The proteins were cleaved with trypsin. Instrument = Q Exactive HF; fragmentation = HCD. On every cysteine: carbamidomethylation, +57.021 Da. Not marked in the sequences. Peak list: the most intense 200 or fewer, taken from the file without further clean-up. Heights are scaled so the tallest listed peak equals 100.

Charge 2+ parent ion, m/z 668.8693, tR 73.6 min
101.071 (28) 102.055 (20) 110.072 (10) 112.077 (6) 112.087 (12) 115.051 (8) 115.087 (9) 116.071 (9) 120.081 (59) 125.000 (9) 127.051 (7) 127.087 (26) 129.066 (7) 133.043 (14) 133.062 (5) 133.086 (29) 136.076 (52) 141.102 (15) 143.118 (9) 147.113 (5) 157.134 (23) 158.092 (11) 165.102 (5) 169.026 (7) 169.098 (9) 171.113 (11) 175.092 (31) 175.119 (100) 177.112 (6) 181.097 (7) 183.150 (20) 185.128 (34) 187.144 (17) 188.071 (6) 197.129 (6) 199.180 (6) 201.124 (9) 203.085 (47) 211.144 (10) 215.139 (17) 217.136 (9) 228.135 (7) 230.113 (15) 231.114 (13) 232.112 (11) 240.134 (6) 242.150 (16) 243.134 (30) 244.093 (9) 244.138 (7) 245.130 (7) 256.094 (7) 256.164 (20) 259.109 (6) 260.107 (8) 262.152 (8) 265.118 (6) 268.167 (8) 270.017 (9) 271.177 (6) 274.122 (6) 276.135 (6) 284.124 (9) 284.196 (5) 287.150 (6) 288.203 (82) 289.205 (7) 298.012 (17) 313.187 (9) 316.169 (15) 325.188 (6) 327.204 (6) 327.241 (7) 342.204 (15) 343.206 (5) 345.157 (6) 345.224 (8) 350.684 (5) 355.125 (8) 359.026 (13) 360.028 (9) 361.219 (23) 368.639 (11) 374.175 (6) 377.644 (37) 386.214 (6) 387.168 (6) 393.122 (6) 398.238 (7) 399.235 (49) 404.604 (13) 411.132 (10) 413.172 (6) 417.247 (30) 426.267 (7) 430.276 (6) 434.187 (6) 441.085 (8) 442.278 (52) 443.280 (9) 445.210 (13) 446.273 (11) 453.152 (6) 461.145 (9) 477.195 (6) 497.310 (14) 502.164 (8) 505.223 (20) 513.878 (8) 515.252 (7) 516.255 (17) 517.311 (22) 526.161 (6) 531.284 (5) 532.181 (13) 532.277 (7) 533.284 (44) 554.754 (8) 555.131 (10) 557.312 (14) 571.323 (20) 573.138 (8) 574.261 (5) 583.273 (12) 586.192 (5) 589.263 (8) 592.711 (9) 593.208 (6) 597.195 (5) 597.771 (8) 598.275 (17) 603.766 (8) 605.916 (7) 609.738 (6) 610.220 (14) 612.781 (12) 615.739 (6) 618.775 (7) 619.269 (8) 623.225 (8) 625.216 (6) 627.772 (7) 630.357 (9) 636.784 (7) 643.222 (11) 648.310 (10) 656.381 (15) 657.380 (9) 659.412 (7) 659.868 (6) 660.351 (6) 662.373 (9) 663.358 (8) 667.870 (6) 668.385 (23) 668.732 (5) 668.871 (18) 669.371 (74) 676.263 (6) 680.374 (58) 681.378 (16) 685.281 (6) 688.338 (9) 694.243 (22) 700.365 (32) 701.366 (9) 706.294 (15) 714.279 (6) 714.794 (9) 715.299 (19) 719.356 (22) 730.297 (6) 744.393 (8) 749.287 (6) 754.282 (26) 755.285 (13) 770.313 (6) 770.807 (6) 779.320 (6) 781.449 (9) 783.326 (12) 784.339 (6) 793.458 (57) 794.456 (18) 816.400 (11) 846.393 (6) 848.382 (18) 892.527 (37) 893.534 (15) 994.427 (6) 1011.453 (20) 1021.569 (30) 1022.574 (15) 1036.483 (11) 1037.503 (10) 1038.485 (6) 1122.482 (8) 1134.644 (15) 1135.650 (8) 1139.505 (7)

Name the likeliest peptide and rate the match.
* AMLEVLYATGLR | 99%

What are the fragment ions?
{"175.12": "y1", "288.20": "y2", "680.37": "y6", "793.46": "y7", "136.08": "Y immonium", "203.09": "b2", "892.53": "y8", "175.09": "a2", "1021.57": "y9", "517.31": "y5", "102.06": "E immonium", "794.46": "y7 iso1", "668.87": "precursor^2", "681.38": "y6 iso1", "1022.57": "y9 iso1", "230.11": "int. ATG", "893.53": "y8 iso1", "316.17": "b3", "1134.64": "y10", "342.20": "int. LEV", "445.21": "b4", "112.09": "R-17 immonium", "158.09": "y1-17", "446.27": "y4", "1135.65": "y10 iso1", "345.22": "y3", "289.21": "y2 iso1", "271.18": "y2-17", "659.87": "precursor-18^2", "374.18": "int. MLE", "660.35": "precursor-17^2", "343.21": "int. LEV iso1"}

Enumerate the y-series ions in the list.
y1, y2, y3, y4, y5, y6, y7, y8, y9 and y10.

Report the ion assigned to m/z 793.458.
m/z 793.458 is identified as y7, representing the last 7 residues (LYATGLR), charge 1+.